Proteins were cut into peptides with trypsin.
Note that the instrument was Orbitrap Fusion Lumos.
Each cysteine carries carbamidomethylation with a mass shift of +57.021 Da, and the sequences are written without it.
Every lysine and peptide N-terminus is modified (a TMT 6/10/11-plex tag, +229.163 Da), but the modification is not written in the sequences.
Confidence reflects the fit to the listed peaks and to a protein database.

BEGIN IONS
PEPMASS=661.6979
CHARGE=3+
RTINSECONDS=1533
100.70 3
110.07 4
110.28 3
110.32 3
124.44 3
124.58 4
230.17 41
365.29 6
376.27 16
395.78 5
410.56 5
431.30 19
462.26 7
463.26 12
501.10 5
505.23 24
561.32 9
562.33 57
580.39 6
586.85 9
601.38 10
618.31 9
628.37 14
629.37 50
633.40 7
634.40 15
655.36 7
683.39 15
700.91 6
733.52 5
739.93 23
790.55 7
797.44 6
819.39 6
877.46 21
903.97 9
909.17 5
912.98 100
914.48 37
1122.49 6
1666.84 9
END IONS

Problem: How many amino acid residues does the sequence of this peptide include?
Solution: The peptide is 12 residues long.

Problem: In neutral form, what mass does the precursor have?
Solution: Take the m/z, subtract 1.00728, multiply what remains by 3, and you get 1982.072 Da.

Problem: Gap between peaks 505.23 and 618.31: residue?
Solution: The residue matching the gap of 113.08 is leucine or isoleucine (L/I), residue mass 113.08.

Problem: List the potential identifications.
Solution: CDISNSSEAGKK, probability 99%

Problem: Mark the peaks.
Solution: 376.27 y1, 790.55 y3, 395.78 y3^2, 431.30 y4^2, 683.39 y9^2, 739.93 y10^2, 797.44 y11^2, 505.23 b2, 618.31 b3, 1122.49 b8, 230.17 cleaved tag

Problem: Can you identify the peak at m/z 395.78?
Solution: The ion y3^2 gives the peak at m/z 395.78; it corresponds to the last 3 residues (GKK), charge 2+.